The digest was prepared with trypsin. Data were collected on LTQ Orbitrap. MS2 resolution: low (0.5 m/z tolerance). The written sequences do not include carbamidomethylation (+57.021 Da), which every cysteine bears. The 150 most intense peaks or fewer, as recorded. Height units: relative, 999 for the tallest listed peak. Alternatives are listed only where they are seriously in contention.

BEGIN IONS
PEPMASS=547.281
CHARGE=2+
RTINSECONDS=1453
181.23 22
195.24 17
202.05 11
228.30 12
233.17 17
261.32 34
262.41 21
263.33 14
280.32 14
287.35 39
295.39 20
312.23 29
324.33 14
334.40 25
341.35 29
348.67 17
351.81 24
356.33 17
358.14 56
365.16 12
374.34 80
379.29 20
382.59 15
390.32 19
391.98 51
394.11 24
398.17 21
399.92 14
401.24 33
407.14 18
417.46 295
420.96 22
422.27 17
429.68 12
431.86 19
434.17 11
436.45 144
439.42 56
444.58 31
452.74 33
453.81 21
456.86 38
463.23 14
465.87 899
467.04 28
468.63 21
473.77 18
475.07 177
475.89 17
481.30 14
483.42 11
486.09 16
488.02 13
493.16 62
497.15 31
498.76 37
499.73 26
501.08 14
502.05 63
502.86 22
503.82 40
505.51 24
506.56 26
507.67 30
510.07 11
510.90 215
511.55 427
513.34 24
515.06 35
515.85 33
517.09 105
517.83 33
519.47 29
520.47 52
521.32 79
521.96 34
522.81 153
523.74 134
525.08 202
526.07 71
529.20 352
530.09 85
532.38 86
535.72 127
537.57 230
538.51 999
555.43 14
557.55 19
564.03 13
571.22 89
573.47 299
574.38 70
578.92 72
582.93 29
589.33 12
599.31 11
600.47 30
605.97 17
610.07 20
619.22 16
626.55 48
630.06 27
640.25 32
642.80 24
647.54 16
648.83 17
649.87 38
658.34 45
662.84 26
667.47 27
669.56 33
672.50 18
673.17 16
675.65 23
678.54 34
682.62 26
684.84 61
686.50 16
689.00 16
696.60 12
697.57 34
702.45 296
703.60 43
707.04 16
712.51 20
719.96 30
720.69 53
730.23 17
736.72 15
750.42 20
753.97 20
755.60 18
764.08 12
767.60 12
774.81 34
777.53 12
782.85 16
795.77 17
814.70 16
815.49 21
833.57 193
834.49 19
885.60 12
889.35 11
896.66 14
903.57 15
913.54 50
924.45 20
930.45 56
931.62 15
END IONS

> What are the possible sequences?
1. YPMEHGVVR[+6.0201] (very strong)

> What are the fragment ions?
p-H2O^2 (538.51); y8^2 (465.87); y5 (573.47); y6 (702.45); y7^2 (417.46); y7 (833.57); y4 (436.45); b3-H2O (374.34); b4 (521.32); y5 13C (574.38); b5 (658.34); y6 13C (703.60); y1 (181.23); y7-H2O (815.49); y3 (379.29); y7 13C (834.49)

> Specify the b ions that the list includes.
b4 and b5.

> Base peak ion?
m/z 538.51 is identified as p-H2O^2, representing the whole peptide after loss of water.